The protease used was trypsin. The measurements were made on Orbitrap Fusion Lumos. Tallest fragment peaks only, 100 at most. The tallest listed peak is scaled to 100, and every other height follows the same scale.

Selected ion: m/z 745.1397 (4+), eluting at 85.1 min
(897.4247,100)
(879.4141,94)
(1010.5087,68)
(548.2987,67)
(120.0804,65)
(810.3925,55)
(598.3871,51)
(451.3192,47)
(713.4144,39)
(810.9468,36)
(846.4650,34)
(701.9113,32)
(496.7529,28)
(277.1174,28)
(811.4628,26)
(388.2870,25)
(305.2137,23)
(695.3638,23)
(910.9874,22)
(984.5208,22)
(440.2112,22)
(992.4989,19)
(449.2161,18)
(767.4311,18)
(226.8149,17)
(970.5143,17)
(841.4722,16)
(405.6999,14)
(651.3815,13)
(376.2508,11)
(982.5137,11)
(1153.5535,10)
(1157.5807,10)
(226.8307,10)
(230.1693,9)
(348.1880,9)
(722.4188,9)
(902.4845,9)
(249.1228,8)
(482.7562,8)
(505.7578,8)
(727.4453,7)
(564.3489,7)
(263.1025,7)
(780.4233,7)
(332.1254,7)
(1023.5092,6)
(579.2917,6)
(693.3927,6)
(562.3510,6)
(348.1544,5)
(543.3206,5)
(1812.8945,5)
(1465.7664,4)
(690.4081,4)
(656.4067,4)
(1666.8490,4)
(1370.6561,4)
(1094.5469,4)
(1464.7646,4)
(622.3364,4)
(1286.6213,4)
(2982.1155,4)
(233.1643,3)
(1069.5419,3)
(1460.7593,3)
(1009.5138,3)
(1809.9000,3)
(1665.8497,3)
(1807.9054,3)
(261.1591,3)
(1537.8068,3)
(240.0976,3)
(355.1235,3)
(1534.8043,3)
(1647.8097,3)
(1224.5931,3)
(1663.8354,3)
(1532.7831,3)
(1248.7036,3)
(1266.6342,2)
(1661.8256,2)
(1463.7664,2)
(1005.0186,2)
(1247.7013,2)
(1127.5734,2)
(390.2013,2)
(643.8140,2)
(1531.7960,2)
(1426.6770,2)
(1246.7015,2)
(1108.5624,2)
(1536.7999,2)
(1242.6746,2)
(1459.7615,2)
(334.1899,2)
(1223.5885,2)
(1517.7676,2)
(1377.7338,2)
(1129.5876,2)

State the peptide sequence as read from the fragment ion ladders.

Precursor m/z = 745.1397, charge = 4+, neutral mass = 2976.530 Da.

Start at 19.018 (water plus a proton) and follow the y series from the C-terminus:
y1 451.3192: +432.3014 = K(+304.21)
y2 598.3871: +147.0679 = F
y3 713.4144: +115.0273 = D
y4 841.4722: +128.0578 = Q
y5 970.5143: +129.0421 = E
Delta (MH+ - last y): 2007.02 = an unread stretch

For the b series, read from the N-terminus and start from a proton (1.007):
b1 376.2508: +375.2435 = A with the terminal +304.21
b3 548.2987: +172.0479 = possibly D + G
b4 695.3638: +147.0651 = F
b5 810.3925: +115.0287 = D
b6 897.4247: +87.0322 = S
b7 1010.5087: +113.0840 = L/I
b8 1157.5807: +147.0720 = F
b9 1286.6213: +129.0406 = E

The complement of y 970.5143 lies 721.41 from b 1286.6213: an unread stretch

From these steps alone: (tmtpro)-A<172.0479>FDSLFE<721.41>EQDFK(tmtpro). Mass does not tell L from I, so L stands for either.

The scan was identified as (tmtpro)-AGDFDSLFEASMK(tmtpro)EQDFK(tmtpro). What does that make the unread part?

The gap of 172.0479 is GD, calculated 172.048.
The gap of 721.41 is ASMK(tmtpro), calculated 721.412.
Its calculated mass is 2976.536 Da, and the precursor gives 2976.530.

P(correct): 99%
Peak assignments: 120.0804 -> immonium F, 233.1643 -> LF-CO internal, 249.1228 -> FE-CO internal, 261.1591 -> LF internal, 263.1025 -> DF internal, 277.1174 -> FE internal, 305.2137 -> whole tag, 348.1544 -> FEA internal, 348.1880 -> SLF internal, 376.2508 -> b1, 390.2013 -> LFE internal, 451.3192 -> y1, 548.2987 -> b3, 562.3510 -> K(tmtpro)E internal, 564.3489 -> MK(tmtpro) internal, 598.3871 -> y2, 651.3815 -> SMK(tmtpro) internal, 690.4081 -> K(tmtpro)EQ internal, 693.3927 -> y6-NH3^2, 695.3638 -> b4, 701.9113 -> y6^2, 713.4144 -> y3, 722.4188 -> ASMK(tmtpro) internal, 767.4311 -> y7^2, 780.4233 -> SMK(tmtpro)E internal, 810.3925 -> b5, 810.9468 -> y8^2, 841.4722 -> y4, 846.4650 -> y9^2, 879.4141 -> b6-H2O, 897.4247 -> b6, 910.9874 -> y10^2, 970.5143 -> y5, 982.5137 -> a7, 984.5208 -> y11^2, 992.4989 -> b7-H2O, 1010.5087 -> b7, 1129.5876 -> a8, 1157.5807 -> b8, 1286.6213 -> b9, 1426.6770 -> b11-H2O